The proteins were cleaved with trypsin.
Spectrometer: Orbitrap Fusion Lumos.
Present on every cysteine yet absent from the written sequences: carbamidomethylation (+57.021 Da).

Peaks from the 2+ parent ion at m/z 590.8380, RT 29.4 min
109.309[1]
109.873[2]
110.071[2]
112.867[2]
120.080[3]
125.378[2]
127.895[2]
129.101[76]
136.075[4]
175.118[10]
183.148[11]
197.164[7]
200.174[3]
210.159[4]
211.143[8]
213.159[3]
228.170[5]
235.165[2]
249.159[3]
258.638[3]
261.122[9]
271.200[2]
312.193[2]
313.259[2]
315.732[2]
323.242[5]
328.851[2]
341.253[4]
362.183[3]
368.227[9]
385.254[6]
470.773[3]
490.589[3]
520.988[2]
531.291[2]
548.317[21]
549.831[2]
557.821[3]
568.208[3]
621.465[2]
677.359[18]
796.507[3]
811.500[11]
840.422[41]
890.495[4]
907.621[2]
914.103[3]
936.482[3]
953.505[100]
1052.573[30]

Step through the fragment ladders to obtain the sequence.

A neutral mass of 1179.661 Da follows from the precursor at m/z 590.8380 with charge 2+.

y ions: C-terminus first, starting mass water plus a proton (19.018):
y1 175.118: +156.100 = R
y3 385.254: +210.136 = a gap consistent with L/I + P
y4 548.317: +163.063 = Y
y5 677.359: +129.042 = E
y6 840.422: +163.063 = Y
y7 953.505: +113.083 = L/I
y8 1052.573: +99.068 = V
Step from the final y ion to the whole peptide (MH+): 128.10 = K

b ions read from the N-terminal end; the starting point is a proton (1.007):
b2 228.170: +227.163 = a gap consistent with K + V
b3 341.253: +113.083 = L/I

Combined: KVLYEY<210.136>R. These steps give only the mass of each gap. Mass does not tell L from I, so L stands for either.

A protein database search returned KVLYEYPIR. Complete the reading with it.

- PI: calculated 210.137, observed 210.136
Whole peptide: calculated 1179.665 Da, measured 1179.661.

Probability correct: 99%
Peak identities:
imm(Y)	136.075
y_1	175.118
a_2	200.174
b_2-H2O	210.159
b_2-NH3	211.143
VL internal	213.159
b_2	228.170
YP internal	261.122
a_3	313.259
b_3-H2O	323.242
b_3	341.253
y_3-NH3	368.227
y_3	385.254
y_4-NH3	531.291
y_4	548.317
y_5	677.359
y_6	840.422
y_7-NH3	936.482
y_7	953.505
y_8	1052.573